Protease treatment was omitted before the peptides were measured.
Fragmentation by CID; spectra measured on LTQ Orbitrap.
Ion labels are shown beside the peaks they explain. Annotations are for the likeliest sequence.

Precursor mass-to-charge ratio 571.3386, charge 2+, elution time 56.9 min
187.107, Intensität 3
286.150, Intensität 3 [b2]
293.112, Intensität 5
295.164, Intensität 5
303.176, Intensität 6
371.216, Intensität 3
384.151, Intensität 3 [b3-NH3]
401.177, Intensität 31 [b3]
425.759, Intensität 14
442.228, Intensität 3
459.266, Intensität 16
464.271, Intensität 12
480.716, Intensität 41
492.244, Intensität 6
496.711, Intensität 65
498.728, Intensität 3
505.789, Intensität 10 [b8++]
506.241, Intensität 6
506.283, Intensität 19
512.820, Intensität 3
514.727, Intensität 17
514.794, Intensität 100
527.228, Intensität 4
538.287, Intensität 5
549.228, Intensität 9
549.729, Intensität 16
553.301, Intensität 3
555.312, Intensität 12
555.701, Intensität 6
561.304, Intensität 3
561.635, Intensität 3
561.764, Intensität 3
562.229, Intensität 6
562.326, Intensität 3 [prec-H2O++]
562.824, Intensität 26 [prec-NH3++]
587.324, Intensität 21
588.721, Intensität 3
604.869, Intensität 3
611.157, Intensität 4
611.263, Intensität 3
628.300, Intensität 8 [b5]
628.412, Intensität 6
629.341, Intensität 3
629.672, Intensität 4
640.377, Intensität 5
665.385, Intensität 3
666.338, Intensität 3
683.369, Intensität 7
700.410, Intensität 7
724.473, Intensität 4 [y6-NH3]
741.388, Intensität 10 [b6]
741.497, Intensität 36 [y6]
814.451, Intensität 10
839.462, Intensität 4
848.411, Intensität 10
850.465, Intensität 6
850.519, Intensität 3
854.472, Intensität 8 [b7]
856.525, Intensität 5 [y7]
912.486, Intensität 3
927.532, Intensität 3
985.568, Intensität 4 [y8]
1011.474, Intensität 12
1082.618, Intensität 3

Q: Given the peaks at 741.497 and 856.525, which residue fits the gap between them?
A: The interval measures 115.028 and matches aspartate (D), residue mass 115.027.

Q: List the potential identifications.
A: REDQVILRL
ID confidence: 99%
Probably co-isolated: DVLNIQGVQR (2+), giving 303.18 y2, 442.23 b4, 459.27 y4, 555.31 b5, 587.32 y5, 683.37 b6, 700.41 y6, 814.45 y7, 839.46 b8, 927.53 y8